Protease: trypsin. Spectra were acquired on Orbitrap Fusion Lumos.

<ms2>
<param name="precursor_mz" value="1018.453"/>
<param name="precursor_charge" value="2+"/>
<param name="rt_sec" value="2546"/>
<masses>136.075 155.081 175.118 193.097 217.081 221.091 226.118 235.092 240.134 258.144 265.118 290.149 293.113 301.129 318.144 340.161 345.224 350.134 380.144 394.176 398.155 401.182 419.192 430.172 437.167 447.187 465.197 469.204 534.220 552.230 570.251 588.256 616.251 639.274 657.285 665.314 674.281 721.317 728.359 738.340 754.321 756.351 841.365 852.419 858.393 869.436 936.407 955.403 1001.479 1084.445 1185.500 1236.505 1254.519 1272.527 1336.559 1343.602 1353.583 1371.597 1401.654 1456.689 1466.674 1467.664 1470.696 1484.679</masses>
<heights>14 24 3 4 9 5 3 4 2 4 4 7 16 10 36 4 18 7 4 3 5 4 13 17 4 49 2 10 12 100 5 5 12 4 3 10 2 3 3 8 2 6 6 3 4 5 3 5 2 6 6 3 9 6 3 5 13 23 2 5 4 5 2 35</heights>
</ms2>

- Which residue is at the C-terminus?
  S = serine.

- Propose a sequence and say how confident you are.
  YHEWPQNETSVIPGYES (very strong, 99%)

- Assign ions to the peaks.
  136.075,imm. Y
155.081,int PG
193.097,int GY-CO
217.081,y2-H2O
221.091,int GY
226.118,int PQ
235.092,y2
265.118,int YE-CO
293.113,int YE
301.129,b2
318.144,int PGY
340.161,int PQN
350.134,int GYE
380.144,y3-H2O
398.155,y3
430.172,b3
437.167,y4-H2O
447.187,int PGYE
469.204,int PQNE
534.220,y5-H2O
552.230,y5
570.251,int PQNET
588.256,a4
616.251,b4
657.285,int PQNETS
665.314,y6
841.365,b6
955.403,b7
1084.445,b8
1185.500,b9
1254.519,b10-H2O
1272.527,b10
1343.602,a11
1353.583,b11-H2O
1371.597,b11
1456.689,a12
1466.674,b12-H2O
1467.664,b12-NH3
1484.679,b12